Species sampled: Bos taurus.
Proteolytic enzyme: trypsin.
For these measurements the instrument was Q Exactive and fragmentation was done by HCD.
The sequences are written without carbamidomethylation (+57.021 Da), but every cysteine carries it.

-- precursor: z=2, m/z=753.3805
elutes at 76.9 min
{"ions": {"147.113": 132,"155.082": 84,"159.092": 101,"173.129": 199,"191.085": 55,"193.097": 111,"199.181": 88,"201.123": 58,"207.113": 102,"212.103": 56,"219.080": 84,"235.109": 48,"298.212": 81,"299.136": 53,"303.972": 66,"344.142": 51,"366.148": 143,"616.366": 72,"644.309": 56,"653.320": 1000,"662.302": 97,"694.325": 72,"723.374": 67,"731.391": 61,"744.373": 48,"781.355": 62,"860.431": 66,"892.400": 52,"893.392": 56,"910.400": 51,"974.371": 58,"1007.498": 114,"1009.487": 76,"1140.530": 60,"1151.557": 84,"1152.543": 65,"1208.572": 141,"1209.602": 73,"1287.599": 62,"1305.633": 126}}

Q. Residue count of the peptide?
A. 14 residues.

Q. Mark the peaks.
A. 653.320: y12²⁺; 173.129: a2; 1208.572: y11; 147.113: y1; 1305.633: y12; 1007.498: y8; 207.113: internal-SF-CO; 155.082: internal-PG; 1151.557: y10; 616.366: y5; 860.431: y7; 731.391: y6; 201.123: b2; 212.103: internal-PGG; 644.309: y12-H2O²⁺; 299.136: internal-PGGS; 235.109: internal-SF; 744.373: precursor-H2O²⁺

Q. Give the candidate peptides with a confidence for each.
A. SIPGGSFEDLENLK (prob. 99%)